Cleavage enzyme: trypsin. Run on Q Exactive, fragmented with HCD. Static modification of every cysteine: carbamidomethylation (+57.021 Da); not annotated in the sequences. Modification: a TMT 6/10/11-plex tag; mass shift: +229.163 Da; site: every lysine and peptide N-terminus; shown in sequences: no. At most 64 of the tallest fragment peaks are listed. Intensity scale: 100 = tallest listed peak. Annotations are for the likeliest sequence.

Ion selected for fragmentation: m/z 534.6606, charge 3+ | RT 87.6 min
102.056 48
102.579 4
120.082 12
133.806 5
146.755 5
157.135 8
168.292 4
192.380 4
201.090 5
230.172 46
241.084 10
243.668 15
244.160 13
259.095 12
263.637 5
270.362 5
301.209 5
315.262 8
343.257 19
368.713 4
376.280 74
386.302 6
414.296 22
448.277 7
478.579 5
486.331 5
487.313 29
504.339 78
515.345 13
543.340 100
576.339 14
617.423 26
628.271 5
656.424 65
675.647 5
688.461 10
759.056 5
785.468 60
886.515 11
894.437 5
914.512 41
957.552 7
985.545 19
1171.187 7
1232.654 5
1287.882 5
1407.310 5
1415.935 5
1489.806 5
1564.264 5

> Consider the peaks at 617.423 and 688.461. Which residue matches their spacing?
The spacing comes out at 71.038. That corresponds to alanine (A), residue mass 71.037.

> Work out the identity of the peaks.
[(102.056, "E immonium"), (201.090, "internal AE"), (230.172, "intact tag"), (241.084, "internal EE-18"), (244.160, "y2-17^2"), (259.095, "internal EE"), (315.262, "a1"), (343.257, "b1"), (376.280, "y1"), (386.302, "a2"), (414.296, "b2"), (486.331, "y2-18"), (487.313, "y2-17"), (504.339, "y2"), (515.345, "a3"), (543.340, "b3"), (617.423, "y3"), (656.424, "b4"), (688.461, "y4"), (785.468, "b5"), (886.515, "a6"), (914.512, "b6"), (957.552, "a7"), (985.545, "b7")]

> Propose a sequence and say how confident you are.
* LAELEEALQK: near certain, 99%

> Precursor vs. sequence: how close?
Theory gives m/z 534.6553; the error is then +9.9 ppm.

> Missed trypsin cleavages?
No missed cleavages.

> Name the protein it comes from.
Keratin, type II cytoskeletal 5 (KRT5, P13647, Homo sapiens), residues 432 to 441.

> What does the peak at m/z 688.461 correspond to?
What appears at m/z 688.461 is y4, namely the last 4 residues (ALQK), charge 1+.